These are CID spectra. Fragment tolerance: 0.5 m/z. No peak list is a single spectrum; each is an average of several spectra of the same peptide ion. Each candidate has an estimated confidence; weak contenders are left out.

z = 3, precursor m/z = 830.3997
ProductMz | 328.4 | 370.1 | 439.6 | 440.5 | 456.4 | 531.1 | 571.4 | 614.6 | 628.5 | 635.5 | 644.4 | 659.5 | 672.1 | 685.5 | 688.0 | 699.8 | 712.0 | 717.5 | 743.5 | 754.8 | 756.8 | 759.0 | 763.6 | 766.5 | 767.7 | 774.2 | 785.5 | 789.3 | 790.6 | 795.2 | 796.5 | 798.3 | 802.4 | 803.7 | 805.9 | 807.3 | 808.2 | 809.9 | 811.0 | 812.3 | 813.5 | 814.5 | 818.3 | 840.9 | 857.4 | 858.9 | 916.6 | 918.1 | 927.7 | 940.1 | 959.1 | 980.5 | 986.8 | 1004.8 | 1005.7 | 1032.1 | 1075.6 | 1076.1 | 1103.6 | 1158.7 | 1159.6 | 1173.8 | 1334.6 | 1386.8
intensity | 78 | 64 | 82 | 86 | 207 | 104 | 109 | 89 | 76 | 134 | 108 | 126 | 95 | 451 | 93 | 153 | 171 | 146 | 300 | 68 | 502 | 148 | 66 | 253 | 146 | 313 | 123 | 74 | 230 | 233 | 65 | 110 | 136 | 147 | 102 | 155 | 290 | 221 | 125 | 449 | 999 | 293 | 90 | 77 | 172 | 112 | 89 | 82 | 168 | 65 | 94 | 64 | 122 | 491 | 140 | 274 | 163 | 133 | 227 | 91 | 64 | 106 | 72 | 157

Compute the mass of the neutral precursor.
2488.177 Da, which is the difference m/z − 1.00728 multiplied by 3.

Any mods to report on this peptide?
No, none to report.

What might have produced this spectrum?
1. GLGLSPFHEYADVVFTANDSGHR [confident, 99%]

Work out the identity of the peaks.
456.4 is y4+, 571.4 is y5+, 635.5 is b12-H2O++, 659.5 is y12++, 685.5 is y6+, 743.5 is b14++, 756.8 is y7+, 808.2 is b15-H2O++, 840.9 is y15++, 857.4 is y8+, 1004.8 is y9+, 1005.7 is y9+ isotope, 1103.6 is y10+, 1386.8 is b13+

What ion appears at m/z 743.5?
m/z 743.5, ion b14++, the first 14 residues (GLGLSPFHEYADVV), charge 2+.

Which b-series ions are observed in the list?
b13 and b14.